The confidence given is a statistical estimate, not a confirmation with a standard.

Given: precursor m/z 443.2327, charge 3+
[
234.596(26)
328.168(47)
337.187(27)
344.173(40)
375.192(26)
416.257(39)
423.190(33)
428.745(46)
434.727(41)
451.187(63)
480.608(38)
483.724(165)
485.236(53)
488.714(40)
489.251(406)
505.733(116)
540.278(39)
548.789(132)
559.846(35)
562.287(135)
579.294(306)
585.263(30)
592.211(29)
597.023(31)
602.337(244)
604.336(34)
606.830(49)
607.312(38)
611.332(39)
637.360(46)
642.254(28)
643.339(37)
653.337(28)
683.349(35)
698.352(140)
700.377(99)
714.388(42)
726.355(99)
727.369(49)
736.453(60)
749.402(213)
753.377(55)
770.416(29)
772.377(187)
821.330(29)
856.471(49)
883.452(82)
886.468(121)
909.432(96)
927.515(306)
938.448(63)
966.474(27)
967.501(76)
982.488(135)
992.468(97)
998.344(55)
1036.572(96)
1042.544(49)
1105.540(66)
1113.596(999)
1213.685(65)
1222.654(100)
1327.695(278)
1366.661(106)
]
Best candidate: DVARHFIQRW, near certain
Modified residues: none
Formula: C61H90N20O14
Theoretical neutral mass: 1326.6945 Da
Error: -13.7 ppm
Intensity explained: 48%
Taxon: Homo sapiens
Order not fixed by the main ion series: R9-W10
Interpreted peaks:
m/z 489.25: y3
m/z 602.34: y4
m/z 749.40: y5
m/z 886.47: y6
m/z 1042.54: y7
m/z 1113.60: y8
m/z 606.83: y9^2
m/z 579.29: b5
m/z 726.36: b6
m/z 967.50: b8
m/z 344.17: y2-17
m/z 548.79: y8-17^2
m/z 1327.70: parent
m/z 727.37: b6 M+1

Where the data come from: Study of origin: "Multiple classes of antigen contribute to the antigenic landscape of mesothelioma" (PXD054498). The sample originates from Homo sapiens. Conditions of this sample: material: pleural effusion cells; clinical group: epithelioid malignant pleural mesothelioma; extract: HLA class I peptides (W6/32 immunoprecipitation). These are peptides measured without any protease digest. Mass spectrometer used: Bruker Daltonics timsTOF series.